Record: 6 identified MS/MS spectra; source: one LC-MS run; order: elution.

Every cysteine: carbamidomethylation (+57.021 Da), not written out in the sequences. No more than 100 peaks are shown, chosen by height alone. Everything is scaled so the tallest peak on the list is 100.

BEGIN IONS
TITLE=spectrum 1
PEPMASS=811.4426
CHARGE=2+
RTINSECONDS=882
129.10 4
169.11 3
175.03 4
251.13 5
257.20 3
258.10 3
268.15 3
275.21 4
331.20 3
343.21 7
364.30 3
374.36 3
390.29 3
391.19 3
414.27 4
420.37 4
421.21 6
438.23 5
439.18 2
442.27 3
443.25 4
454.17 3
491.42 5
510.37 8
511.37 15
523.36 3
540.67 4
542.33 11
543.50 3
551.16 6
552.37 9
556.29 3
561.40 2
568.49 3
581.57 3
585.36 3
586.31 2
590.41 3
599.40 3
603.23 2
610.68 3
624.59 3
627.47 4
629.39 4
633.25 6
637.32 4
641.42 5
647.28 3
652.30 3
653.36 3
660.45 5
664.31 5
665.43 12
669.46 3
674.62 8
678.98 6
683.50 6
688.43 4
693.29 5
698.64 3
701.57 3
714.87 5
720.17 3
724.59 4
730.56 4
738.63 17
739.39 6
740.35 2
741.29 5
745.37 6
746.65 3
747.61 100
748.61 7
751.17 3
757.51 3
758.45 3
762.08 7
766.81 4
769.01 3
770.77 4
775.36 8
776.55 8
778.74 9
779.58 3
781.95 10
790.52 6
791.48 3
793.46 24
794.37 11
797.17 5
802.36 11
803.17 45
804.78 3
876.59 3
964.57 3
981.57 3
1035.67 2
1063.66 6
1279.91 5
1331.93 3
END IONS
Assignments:
* 275.21 = y2 +QK
* 374.36 = y3 +V
* 542.33 = y5 +PA
* 641.42 = y6 +V
* 343.21 = b3 +RGE
* 627.47 = b5 +QR
* 981.57 = b8 +PQE
* 738.63 = b13^2
* 257.20 = y2-18
* 454.17 = b4-17
* 665.43 = b12-18^2
* 443.25 = a4
* 599.40 = a5
* 802.36 = prec-18^2
* 543.50 = y5 M+1
Proposed sequence: RGEQRPQEVPAVQK, secure
Protein: GAF domain-containing protein (TGME49_270800, S8GIX1)

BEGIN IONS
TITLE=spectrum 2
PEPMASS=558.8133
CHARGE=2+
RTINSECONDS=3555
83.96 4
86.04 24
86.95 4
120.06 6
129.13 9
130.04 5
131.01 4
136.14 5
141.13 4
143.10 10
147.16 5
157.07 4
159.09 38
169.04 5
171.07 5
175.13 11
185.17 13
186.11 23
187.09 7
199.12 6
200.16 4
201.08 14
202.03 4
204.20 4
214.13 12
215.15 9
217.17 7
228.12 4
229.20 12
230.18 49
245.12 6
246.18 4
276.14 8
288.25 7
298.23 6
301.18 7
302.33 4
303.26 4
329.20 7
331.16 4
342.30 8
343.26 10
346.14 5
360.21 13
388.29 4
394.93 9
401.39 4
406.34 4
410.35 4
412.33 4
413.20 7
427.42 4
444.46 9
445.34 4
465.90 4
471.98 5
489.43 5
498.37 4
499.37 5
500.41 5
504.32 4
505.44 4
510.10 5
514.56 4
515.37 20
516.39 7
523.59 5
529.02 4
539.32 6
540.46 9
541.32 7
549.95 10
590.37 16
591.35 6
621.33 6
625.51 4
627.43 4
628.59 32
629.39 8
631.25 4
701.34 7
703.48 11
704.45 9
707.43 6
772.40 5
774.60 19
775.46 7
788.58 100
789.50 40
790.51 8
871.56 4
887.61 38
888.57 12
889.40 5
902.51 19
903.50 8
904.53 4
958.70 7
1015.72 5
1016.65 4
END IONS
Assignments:
* 175.13 = y1 +R
* 288.25 = y2 +L
* 401.39 = y3 +I
* 515.37 = y4 +N
* 628.59 = y5 +L
* 788.58 = y6 +C
* 394.93 = y6^2
* 887.61 = y7 +V
* 444.46 = y7^2
* 958.70 = y8 +A
* 1015.72 = y9 +G
* 159.09 = b2 +TG
* 230.18 = b3 +A
* 329.20 = b4 +V
* 498.37 = y4-17
* 141.13 = b2-18
* 301.18 = a4
* 549.95 = prec-18^2
* 86.04 = immonium L/I
* 516.39 = y4 M+1
* 789.50 = y6 M+1
* 888.57 = y7 M+1
Proposed sequence: TGAVCLNILR, secure
Protein: Ubiquitin conjugating enzyme E2, putative (TGME49_280440, A0A125YRY3)

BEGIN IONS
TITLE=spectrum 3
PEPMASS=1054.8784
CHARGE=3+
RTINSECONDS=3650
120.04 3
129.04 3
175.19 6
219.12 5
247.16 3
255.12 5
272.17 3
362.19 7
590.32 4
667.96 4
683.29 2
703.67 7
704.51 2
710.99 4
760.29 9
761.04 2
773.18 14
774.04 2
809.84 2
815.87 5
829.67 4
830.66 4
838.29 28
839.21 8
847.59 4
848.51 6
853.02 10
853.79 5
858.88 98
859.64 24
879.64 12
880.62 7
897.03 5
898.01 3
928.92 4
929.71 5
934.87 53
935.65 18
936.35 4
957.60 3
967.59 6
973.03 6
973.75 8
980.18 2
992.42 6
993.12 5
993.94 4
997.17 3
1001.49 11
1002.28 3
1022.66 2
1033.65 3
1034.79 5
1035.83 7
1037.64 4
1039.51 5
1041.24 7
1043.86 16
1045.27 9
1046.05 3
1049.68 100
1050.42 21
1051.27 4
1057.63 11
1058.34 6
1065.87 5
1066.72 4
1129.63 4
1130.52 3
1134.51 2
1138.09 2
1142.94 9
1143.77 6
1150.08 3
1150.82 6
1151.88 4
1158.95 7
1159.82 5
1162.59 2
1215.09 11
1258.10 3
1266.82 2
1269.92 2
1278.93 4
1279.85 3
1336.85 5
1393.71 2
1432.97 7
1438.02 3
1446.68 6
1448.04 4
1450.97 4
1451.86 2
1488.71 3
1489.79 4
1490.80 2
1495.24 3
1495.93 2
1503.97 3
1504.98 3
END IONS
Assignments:
* 175.19 = y1 +R
* 272.17 = y2 +P
* 1035.83 = y10
* 760.29 = y15^2
* 838.29 = y16^2 +R
* 1001.49 = y20^2
* 1065.87 = y21^2 +E
* 1158.95 = y23^2 +GE
* 773.18 = y23^3
* 858.88 = y25^3 +KE
* 934.87 = y27^3 +ID
* 247.16 = b2 +FV
* 362.19 = b3 +D
* 590.32 = b5 +ID
* 847.59 = b7 +KE
* 1033.65 = b9 +GE
* 1162.59 = b10 +E
* 1488.71 = b14
* 1142.94 = b21^2
* 879.64 = y9 or b16^2
Proposed sequence: FVDIDKEGEEGGPDRLPSVSRPVGGSPLPR, secure
Protein: Uncharacterized protein (TGME49_234270, S8GEH3)

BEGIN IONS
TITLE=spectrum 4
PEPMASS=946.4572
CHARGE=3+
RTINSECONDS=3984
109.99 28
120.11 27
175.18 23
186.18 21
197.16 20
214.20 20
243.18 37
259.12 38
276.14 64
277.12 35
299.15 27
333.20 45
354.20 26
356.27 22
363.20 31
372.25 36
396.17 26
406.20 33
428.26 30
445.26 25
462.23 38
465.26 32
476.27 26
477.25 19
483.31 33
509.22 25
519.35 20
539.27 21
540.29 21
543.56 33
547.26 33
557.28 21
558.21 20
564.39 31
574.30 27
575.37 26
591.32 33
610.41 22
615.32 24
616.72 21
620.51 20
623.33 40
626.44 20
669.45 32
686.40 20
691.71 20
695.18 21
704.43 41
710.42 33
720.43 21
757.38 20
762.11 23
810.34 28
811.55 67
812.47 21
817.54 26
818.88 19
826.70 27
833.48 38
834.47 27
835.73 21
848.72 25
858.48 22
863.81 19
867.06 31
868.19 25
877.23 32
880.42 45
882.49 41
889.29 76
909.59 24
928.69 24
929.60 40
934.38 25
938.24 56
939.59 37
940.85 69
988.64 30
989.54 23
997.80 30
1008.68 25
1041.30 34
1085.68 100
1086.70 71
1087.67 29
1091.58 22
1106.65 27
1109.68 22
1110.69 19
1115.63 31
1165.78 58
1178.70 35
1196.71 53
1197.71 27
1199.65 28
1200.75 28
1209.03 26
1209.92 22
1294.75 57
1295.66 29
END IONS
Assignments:
* 175.18 = y1 +R
* 276.14 = y2 +T
* 462.23 = y4 +AD
* 834.47 = y8
* 1085.68 = y11 +PPG
* 1199.65 = y12 +N
* 997.80 = y19^2
* 1041.30 = y20^2 +S
* 259.12 = b2 +EE
* 372.25 = b3 +L
* 509.22 = b4 +H
* 610.41 = b5 +T
* 757.38 = b6 +F
* 547.26 = b14^3
* 877.23 = b15^2 +N
* 445.26 = y4-17
* 354.20 = b3-18
* 988.64 = y10 or y19-18^2
* 940.85 = prec-18^3
* 109.99 = immonium H
* 120.11 = immonium F
* 1086.70 = y11 M+1
Proposed sequence: EELHTFSPSLSCLHNPPGVSSVADTR, secure
Protein: Uncharacterized protein (TGME49_314265, S8G2Q6)

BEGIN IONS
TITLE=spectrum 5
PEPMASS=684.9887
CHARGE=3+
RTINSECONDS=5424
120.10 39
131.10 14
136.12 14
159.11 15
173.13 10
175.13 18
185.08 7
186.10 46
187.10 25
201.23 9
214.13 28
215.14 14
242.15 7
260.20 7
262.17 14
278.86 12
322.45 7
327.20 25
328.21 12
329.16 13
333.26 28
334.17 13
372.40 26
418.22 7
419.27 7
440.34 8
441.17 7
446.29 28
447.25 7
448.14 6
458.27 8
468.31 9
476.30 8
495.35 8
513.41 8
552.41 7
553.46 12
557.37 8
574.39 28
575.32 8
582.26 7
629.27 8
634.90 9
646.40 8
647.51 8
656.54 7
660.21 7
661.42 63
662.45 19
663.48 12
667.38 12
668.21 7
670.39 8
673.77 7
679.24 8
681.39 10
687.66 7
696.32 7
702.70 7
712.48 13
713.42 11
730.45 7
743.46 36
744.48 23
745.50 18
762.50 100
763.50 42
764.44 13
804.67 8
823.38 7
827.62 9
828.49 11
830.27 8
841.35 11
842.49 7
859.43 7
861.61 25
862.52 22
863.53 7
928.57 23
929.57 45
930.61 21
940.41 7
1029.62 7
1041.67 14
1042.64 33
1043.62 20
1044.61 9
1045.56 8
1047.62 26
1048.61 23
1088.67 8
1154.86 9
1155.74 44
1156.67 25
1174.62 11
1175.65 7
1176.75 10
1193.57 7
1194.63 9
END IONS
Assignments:
* 175.13 = y1 +R
* 262.17 = y2 +S
* 333.26 = y3 +A
* 446.29 = y4 +I
* 574.39 = y5 +Q
* 661.42 = y6 +S
* 762.50 = y7 +T
* 861.61 = y8 +V
* 1047.62 = y10 +GE
* 1194.63 = y11 +F
* 159.11 = b2 +SA
* 260.20 = b3 +T
* 696.32 = b7
* 859.43 = b8 +Y
* 646.40 = b12^2
* 804.67 = b15^2 +TSQ
* 557.37 = y5-17
* 1029.62 = y10-18
* 242.15 = b3-18
* 329.16 = b4-18
* 476.30 = b5-18
* 841.35 = b8-18
* 131.10 = a2
* 120.10 = immonium F
* 136.12 = immonium Y
* 447.25 = y4 M+1
* 575.32 = y5 M+1
* 662.45 = y6 M+1
* 763.50 = y7 M+1
* 842.49 = b8-18 M+1
Proposed sequence: SATSFSDYFGEVTSQIASR, secure
Protein: Toxolysin TLN4 (TLN4, S8GMZ4)

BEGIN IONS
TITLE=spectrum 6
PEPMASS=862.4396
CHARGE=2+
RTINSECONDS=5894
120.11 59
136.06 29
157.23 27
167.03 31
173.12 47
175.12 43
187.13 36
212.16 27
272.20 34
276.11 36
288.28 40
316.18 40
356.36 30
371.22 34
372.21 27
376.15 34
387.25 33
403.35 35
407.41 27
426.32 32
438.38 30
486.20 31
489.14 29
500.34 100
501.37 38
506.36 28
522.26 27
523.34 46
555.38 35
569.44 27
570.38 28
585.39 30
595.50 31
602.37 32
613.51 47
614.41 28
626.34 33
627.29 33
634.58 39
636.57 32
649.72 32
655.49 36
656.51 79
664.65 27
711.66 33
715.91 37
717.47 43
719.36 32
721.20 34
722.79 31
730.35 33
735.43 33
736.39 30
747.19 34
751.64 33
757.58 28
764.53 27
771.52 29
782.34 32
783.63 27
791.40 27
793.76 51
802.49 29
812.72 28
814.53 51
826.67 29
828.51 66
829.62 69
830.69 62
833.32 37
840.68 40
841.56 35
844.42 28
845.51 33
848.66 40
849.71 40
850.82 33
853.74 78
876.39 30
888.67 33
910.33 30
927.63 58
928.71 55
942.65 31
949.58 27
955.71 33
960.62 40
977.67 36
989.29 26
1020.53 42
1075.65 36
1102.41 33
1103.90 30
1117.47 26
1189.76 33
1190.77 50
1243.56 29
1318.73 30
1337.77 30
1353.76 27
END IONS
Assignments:
* 376.15 = y3 +TQK
* 523.34 = y4 +F
* 636.57 = y5 +L
* 735.43 = y6 +V
* 848.66 = y7 +L
* 977.67 = y8 +E
* 489.14 = y8^2
* 1353.76 = y11 +DNF
* 371.22 = b3 +CPL
* 486.20 = b4 +D
* 747.19 = b6 +NF
* 876.39 = b7 +E
* 989.29 = b8 +L
* 506.36 = y4-17
* 853.74 = prec-18^2
* 120.11 = immonium F
Proposed sequence: CPLDNFELVLFTQK, secure
Protein: DNA topoisomerase (TGME49_264450, A0A125YU26)

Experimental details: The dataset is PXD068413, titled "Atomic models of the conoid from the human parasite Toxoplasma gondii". Species: Toxoplasma gondii. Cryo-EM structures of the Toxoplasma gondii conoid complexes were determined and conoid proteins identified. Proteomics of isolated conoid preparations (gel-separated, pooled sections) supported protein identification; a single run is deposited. Protein cleavage by trypsin. Note that the instrument was Orbitrap Eclipse. MS2 resolution: low (0.5 m/z tolerance).